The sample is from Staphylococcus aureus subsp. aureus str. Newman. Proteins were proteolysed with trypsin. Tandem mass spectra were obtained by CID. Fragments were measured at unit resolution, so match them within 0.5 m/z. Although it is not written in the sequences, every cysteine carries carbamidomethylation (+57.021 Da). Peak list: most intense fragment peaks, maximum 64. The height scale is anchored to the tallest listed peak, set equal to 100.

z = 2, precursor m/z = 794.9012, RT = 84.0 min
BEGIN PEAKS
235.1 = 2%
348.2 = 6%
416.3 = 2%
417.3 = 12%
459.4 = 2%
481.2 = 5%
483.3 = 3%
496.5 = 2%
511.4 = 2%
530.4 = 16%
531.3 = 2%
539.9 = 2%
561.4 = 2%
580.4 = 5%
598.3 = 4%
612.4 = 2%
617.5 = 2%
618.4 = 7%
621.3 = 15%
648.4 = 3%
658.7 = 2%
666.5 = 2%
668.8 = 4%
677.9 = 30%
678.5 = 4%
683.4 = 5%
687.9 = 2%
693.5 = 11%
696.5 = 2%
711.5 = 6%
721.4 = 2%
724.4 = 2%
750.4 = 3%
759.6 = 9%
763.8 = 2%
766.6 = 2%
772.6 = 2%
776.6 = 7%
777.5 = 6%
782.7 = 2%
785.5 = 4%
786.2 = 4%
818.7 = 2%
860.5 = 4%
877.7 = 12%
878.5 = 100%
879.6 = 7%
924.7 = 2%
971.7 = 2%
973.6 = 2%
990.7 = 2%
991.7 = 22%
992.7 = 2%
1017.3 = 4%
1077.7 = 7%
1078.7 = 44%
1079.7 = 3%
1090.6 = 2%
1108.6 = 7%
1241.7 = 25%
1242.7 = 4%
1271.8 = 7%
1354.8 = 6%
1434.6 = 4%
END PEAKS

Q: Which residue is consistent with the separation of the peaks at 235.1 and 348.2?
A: gap=113.1; residue=leucine or isoleucine (L/I); residue mass=113.1

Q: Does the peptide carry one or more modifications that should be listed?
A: Modified: yes (a heavy SILAC label on K12).

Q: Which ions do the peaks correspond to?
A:
mz,ion
235.1,b2
348.2,b3
483.3,a4
511.4,b4
580.4,b5-H2O
598.3,b5
618.4,y4
621.3,y9++
677.9,y10++
693.5,b6-H2O
711.5,b6
759.6,y11++
786.2,prec-H2O++
878.5,y6
879.6,y6 isotope
971.7,b8
973.6,y7-H2O
991.7,y7
992.7,y7 isotope
1078.7,y8
1079.7,y8 isotope
1090.6,b9-H2O
1108.6,b9
1241.7,y9
1242.7,y9 isotope
1271.8,b10
1354.8,y10

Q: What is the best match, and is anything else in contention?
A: AYLYSLPYHYYK[Label:13C(6)15N(2)] - 99%

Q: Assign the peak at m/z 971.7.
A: What appears at m/z 971.7 is b8, namely the first 8 residues (AYLYSLPY), charge 1+.